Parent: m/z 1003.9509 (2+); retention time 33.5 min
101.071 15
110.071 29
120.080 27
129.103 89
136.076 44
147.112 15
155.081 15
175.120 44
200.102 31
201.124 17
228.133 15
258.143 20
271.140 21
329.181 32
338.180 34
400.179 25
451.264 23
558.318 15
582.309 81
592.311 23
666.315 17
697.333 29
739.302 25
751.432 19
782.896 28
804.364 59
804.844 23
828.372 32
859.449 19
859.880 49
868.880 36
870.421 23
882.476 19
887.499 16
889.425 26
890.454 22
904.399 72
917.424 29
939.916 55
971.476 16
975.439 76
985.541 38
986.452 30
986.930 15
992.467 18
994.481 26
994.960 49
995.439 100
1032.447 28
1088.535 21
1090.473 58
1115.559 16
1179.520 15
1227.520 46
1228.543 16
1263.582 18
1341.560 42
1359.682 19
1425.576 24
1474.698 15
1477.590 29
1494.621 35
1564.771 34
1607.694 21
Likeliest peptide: GAAAELH[Oxidation]NHDFMDMIYR [0.99]
Elemental formula: C86H127N25O27S2
Calculated monoisotopic mass: 2005.8775 Da
Precursor error: +4.9 ppm
Explained intensity: 66%
From protein: DUF2193 domain-containing protein (MMP0961, Q6LYM9)
Order taken from the database: G1-A2
Interpreted peaks:
101.071: a2
110.071: Imm-H
120.080: Imm-F
136.076: Imm-Y
175.120: y1
200.102: b3
271.140: b4
338.180: y2
400.179: b5
451.264: y3
582.309: y4
666.315: b7
697.333: y5
739.302: y11-NH3(2+)
804.364: y12(2+)
828.372: y6
859.880: y13-H2O(2+)
868.880: y13(2+)
889.425: a9
904.399: y14(2+)
917.424: b9
939.916: y15(2+)
975.439: y7
994.960: precursor-H2O(2+)
995.439: precursor-NH3(2+)
1032.447: b10
1090.473: y8
1179.520: b11
1227.520: y9
1341.560: y10
1425.576: b13
1477.590: y11-NH3
1494.621: y11
1607.694: y12

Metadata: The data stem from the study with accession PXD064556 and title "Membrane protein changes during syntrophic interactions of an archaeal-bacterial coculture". Species in the dataset: Nitratidesulfovibrio vulgaris str. Hildenborough and Methanococcus maripaludis S2. The sample: treatment: monoculture; material: whole cells; medium: CCMA medium, anaerobic, 37 °C; time: stationary phase. The sample was digested using trypsin. Spectra from Orbitrap Exploris 480, fragmentation method HCD.